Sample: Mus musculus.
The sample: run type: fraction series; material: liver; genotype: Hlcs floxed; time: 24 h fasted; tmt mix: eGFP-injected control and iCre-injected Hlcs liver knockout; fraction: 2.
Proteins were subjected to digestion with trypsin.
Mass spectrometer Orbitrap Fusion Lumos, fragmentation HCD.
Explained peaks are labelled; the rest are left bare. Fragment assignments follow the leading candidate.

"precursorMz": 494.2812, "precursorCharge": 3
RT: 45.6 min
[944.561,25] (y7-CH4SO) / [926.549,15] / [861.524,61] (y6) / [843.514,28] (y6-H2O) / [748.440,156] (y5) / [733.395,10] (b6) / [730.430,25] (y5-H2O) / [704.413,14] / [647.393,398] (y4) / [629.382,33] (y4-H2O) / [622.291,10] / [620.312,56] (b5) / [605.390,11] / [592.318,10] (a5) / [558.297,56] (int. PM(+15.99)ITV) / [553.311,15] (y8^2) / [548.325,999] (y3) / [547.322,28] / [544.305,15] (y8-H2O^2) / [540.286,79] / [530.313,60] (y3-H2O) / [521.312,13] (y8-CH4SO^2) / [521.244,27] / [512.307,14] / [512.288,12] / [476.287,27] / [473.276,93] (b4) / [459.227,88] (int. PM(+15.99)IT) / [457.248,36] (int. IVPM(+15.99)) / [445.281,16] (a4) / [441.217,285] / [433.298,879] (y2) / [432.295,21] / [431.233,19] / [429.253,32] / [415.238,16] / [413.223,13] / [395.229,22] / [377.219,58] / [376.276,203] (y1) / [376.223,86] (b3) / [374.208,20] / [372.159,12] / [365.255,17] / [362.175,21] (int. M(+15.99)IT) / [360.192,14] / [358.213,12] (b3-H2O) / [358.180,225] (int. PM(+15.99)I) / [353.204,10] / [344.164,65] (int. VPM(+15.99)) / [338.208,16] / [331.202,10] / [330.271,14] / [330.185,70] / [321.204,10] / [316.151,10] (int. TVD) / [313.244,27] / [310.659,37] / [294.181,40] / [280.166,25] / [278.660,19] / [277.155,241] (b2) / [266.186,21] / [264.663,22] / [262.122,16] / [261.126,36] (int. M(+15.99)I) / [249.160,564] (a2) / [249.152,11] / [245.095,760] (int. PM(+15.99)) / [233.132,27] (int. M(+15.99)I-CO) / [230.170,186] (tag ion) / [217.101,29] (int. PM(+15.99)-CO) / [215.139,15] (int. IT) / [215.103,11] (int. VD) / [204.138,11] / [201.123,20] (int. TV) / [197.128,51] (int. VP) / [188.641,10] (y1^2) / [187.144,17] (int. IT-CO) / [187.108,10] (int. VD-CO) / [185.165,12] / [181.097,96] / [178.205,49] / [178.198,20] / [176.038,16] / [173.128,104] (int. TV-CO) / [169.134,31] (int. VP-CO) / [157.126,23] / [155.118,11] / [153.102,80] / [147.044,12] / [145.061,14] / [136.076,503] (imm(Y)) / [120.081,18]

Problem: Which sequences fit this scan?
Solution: {"YIVPM(+15.99)ITVDGK(+229.16)": "99%"}